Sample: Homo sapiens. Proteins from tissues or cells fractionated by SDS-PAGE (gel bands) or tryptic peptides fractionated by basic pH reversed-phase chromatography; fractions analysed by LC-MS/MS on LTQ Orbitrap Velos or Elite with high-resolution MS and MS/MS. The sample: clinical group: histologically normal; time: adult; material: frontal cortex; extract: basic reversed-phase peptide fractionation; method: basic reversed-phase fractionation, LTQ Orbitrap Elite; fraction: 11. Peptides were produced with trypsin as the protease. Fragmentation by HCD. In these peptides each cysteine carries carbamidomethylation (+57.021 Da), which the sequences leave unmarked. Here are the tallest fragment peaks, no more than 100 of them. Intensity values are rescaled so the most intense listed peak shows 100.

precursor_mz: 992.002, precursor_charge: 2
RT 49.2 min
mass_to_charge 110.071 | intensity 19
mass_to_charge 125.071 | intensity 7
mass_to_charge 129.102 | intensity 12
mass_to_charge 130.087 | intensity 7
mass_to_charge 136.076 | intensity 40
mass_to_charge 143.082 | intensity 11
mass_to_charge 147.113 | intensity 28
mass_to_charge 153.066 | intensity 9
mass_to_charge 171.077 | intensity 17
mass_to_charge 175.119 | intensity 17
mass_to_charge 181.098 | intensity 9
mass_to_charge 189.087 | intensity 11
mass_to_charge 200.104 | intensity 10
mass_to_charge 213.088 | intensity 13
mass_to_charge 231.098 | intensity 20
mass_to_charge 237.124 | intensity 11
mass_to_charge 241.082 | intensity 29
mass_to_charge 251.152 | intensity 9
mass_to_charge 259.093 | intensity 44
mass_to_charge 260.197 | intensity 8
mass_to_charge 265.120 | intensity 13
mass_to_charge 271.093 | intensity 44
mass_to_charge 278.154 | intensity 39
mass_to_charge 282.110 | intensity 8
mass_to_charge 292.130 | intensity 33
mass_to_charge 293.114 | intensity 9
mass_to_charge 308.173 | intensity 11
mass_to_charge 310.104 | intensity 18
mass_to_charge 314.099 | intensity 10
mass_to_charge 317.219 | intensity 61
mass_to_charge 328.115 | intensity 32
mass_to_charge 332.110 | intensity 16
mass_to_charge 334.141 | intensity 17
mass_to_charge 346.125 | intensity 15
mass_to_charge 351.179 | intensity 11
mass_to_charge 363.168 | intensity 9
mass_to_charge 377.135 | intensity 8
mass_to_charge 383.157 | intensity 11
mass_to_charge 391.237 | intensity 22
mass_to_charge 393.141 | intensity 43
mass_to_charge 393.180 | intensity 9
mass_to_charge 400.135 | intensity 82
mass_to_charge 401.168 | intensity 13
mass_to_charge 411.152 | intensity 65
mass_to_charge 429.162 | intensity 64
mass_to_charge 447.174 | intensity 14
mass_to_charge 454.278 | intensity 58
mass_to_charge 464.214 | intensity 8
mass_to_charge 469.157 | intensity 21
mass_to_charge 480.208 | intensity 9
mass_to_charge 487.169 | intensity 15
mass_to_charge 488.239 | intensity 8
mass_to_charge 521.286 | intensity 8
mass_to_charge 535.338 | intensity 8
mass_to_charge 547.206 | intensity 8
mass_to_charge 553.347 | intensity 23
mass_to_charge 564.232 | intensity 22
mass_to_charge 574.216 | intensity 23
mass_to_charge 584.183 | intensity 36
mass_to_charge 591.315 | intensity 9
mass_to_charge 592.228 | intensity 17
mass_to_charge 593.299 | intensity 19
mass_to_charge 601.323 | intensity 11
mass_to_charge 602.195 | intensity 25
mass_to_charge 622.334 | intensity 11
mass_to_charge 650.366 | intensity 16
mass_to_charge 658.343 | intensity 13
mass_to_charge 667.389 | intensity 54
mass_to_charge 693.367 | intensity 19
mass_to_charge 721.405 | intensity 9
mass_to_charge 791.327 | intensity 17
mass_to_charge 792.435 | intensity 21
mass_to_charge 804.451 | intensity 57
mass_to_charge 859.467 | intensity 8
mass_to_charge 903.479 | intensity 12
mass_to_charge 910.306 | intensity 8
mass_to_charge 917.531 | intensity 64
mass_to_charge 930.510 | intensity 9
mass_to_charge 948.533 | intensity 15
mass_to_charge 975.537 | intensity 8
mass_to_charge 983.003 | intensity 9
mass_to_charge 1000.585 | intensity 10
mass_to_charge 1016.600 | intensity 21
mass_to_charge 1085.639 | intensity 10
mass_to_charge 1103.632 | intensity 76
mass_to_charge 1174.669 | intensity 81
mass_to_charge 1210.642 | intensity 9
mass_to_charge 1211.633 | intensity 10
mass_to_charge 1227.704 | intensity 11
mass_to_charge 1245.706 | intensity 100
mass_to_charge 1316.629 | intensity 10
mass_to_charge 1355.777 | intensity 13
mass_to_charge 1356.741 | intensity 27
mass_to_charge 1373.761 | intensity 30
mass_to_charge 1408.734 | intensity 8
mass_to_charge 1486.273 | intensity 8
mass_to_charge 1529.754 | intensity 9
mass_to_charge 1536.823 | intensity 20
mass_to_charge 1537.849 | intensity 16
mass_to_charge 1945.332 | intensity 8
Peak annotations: 1245.706 y12; 1174.669 y11; 1103.632 y10; 917.531 y8; 429.162 b4-H2O; 317.219 y3; 454.278 y4; 804.451 y7; 667.389 y6; 259.093 b2; 136.076 imm(Y); 292.130 internal-YQ; 328.115 b3-H2O; 1373.761 y13; 241.082 b2-H2O; 147.113 y1; 1356.741 y13-NH3; 553.347 y5; 1016.600 y9; 1536.823 y14; 231.098 a2; 110.071 imm(H); 791.327 b7-H2O; 171.077 internal-ST-H2O; 592.228 b5-H2O; 650.366 y6-NH3; 346.125 b3; 447.174 b4; 265.120 internal-TY; 129.102 y1-H2O; 351.179 internal-HNV; 237.124 internal-TY-CO; 143.082 internal-AA; 308.173 internal-HGL; 189.087 internal-ST; 1227.704 y12-H2O; 200.104 internal-QA; 983.003 precursor-H2O 2+; 393.180 internal-TYQ; 363.168 internal-YQA; 480.208 internal-STYQ; 251.152 internal-LH; 488.239 internal-HNVH; 260.197 y2; 464.214 internal-TYQA; 130.087 y1-NH3
Putative peptide: EESTYQAASVLHNVHGLK
Probability: 99%
PTMs: none
Formula: C86H135N25O29
Bonds covered: 16 of 17
Protein: Inactive dipeptidyl peptidase 10 (DPP10, Q8N608)
Neutral mass: 1981.989 Da